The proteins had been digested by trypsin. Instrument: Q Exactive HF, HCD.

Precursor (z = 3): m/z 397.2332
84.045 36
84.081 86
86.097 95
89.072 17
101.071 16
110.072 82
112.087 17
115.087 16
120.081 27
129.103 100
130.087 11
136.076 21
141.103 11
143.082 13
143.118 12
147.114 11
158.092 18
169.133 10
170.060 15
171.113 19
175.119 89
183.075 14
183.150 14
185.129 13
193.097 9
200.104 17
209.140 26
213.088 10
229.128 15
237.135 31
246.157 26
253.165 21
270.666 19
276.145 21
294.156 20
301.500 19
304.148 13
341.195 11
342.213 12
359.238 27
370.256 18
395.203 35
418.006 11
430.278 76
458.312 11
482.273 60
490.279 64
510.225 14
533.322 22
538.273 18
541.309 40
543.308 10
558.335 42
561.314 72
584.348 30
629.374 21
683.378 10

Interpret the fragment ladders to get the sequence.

For precursor m/z 397.2332 and charge 3+: neutral mass 1188.678 Da.

y series | from C-terminus | start H2O + H+ (19.018):
y1 175.119: +156.101 = R
y2 246.157: +71.038 = A
y3 359.238: +113.081 = L/I
y4 430.278: +71.040 = A
y5 558.335: +128.057 = Q
y6 629.374: +71.039 = A
Subtracting the last y ion from MH+: 560.31 = an unassigned stretch

We read the b series from the N-terminus, starting from a proton (1.007):
b2 237.135: +236.128 = a gap consistent with H + V
b3 294.156: +57.021 = G
b5 490.279: +196.123 = a gap consistent with P + V
b6 561.314: +71.035 = A

Result: <gap 236.128>G<gap 196.123>AAQALAR, incomplete where a mass is shown. L is written for L/I.

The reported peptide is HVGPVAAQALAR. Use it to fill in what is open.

Gap 236.128 -> HV (236.127)
Gap 196.123 -> PV (196.121)
The whole peptide comes to 1188.673 Da, against 1188.678 measured.

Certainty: high
Ions assigned: 84.045 -> immonium Q-NH3 | 86.097 -> immonium L/I | 101.071 -> immonium Q | 110.072 -> immonium H | 112.087 -> immonium R-NH3 | 115.087 -> AA-CO internal | 143.082 -> AA internal | 143.118 -> VA-CO internal | 158.092 -> y1-NH3 | 171.113 -> VA internal | 175.119 -> y1 | 185.129 -> AL internal | 200.104 -> AQ internal | 209.140 -> a2 | 229.128 -> y2-NH3 | 237.135 -> b2 | 246.157 -> y2 | 276.145 -> b3-H2O | 294.156 -> b3 | 342.213 -> y3-NH3 | 359.238 -> y3 | 430.278 -> y4 | 490.279 -> b5 | 533.322 -> a6 | 541.309 -> y5-NH3 | 543.308 -> b6-H2O | 558.335 -> y5 | 561.314 -> b6 | 629.374 -> y6 | 683.378 -> y7-NH3